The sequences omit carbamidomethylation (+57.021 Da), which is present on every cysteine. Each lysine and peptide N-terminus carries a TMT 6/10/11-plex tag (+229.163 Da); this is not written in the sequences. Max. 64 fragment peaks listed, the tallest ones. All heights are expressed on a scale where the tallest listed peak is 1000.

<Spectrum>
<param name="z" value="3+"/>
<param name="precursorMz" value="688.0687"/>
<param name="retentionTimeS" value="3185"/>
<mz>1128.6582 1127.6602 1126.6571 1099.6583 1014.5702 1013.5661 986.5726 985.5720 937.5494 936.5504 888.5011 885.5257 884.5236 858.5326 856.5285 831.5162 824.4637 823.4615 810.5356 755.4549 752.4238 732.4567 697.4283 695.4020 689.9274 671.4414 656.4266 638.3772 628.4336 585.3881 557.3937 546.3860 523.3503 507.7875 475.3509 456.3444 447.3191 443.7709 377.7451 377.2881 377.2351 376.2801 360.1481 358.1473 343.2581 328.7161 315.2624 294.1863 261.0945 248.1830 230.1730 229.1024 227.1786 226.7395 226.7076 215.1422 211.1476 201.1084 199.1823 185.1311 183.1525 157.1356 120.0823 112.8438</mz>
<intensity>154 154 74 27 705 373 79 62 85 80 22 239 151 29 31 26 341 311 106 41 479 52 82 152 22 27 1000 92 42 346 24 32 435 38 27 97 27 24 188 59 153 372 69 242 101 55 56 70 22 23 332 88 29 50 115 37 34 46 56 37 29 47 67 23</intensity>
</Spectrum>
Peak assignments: 376.28 is y1 +K, 523.35 is y2 +F, 638.38 is y3 +D, 695.40 is y4 +G, 752.42 is y5 +G, 823.46 is y6 +A, 936.55 is y7 +I, 343.26 is b1 +I, 456.34 is b2 +L, 585.39 is b3 +E, 656.43 is b4 +A, 884.52 is b6 +PM, 1013.57 is b7 +E, 1126.66 is b8 +I, 315.26 is a1, 557.39 is a3, 628.43 is a4, 856.53 is a6, 985.57 is a7, 157.14 is int. IA-CO, 185.13 is int. IA, 199.18 is int. II-CO, 201.11 is int. PM-CO, 227.18 is int. II, 229.10 is int. PM, 261.09 is int. ME, 358.15 is int. PME, 120.08 is imm(F), 230.17 is tag ion, 377.29 is y1 isotope, 937.55 is y7 isotope
Peptide candidates:
- ILEAPMEIIAGGDFK - high
Modifications: only the fixed ones
Chemical formula: C89[13C]8H158N18[15N]2O26S
Share of listed intensity explained: 63%
Cleavages seen: 13 of 14
Observed mass: 2061.184 Da
Residues whose order the peaks leave open: P5-M6

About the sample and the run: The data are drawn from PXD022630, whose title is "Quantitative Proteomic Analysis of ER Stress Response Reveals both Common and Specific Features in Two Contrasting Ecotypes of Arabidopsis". Sample source (organism): Arabidopsis thaliana. Protease: trypsin. The measurements used Q Exactive as the mass spectrometer and HCD for fragmentation.